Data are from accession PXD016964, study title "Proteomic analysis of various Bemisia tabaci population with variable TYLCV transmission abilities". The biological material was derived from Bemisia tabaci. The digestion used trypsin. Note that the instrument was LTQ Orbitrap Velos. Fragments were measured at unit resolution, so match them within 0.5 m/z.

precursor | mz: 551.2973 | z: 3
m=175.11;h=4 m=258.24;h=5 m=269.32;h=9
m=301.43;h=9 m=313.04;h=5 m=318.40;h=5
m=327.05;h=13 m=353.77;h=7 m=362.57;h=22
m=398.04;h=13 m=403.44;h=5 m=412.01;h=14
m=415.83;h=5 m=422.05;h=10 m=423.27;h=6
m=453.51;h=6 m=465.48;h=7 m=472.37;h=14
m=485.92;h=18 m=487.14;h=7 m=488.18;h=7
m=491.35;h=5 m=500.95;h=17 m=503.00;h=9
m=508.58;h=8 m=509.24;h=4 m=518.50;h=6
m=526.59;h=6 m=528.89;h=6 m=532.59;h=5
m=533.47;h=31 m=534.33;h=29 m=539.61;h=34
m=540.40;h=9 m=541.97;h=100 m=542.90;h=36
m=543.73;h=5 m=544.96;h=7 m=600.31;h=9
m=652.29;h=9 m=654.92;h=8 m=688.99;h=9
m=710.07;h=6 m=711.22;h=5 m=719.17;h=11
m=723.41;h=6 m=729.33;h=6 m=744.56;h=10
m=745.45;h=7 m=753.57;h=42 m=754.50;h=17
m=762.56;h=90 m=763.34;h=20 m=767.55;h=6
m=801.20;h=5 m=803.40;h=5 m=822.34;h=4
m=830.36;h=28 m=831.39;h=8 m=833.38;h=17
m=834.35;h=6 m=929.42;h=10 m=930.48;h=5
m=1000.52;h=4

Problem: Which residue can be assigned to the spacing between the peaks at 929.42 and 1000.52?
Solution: The two peaks differ by 71.10; this matches alanine (A), residue mass 71.04.

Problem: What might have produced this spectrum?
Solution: KSQNGHAVTEKPVEK
Chance of being right: 99%
Next best: none found

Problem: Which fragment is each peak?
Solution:
mz,ion
327.05,b3-17 or b6^2
362.57,b7^2
412.01,b8^2
415.83,y7^2
465.48,y8^2
472.37,y4
500.95,y9^2
508.58,y14^3
600.31,y5
652.29,b6
654.92,y12^2
688.99,b13^2
719.17,y13^2
723.41,b7
729.33,y6
744.56,b14-18^2
753.57,b14^2
762.56,y14^2
822.34,b8
830.36,y7
831.39,y7 isotope
929.42,y8
930.48,y8 isotope
1000.52,y9

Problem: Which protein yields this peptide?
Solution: Uncharacterized protein (BEMITA_LOCUS8081, A0A9P0F5T5), residues 60 to 74.